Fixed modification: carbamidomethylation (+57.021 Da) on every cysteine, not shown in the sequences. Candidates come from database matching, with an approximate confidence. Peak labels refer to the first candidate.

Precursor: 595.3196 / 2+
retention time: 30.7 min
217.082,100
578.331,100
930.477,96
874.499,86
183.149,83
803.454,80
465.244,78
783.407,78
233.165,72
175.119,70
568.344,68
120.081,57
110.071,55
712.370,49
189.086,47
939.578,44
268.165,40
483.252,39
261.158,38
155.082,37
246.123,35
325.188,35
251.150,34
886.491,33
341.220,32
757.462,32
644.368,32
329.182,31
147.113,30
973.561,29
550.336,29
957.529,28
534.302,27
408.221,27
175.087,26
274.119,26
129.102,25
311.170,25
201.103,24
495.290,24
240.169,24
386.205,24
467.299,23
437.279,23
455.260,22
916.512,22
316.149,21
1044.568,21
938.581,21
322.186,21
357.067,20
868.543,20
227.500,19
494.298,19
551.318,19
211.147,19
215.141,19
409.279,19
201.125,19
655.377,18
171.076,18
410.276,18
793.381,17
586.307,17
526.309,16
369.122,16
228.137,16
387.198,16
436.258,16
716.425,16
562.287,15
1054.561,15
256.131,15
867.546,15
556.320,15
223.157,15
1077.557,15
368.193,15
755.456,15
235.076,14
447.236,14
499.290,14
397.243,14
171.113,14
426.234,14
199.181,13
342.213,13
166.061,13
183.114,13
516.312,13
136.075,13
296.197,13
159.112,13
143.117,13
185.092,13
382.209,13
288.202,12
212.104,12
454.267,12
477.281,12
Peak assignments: y1 at 175.119; y4 at 516.312; y6 at 716.425; y7 at 803.454; y8 at 874.499; y9 at 973.561; b2 at 217.082; b3 at 316.149; b9 at 886.491; y4-NH3 at 499.290; a2 at 189.086
Best hit: SEVASSLVLER (prob. 99%)
PTMs: none | Molecular formula: C50H88N14O19 | Calculated monoisotopic mass: 1188.6350 Da | Precursor error: -8.7 ppm | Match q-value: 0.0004 | Source protein: Single-stranded DNA-binding protein, mitochondrial (SSBP1, Q32PB0) | Species: Bos taurus | Residues the ladder does not order: S1-E2, S6-L7, V8-L9

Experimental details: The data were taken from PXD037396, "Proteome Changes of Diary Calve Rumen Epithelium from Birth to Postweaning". Sampled organism(s): Bos taurus. The sample: strain: Holstein; material: rumen epithelium. The protease used was trypsin. Spectra were recorded on Q Exactive HF using HCD fragmentation.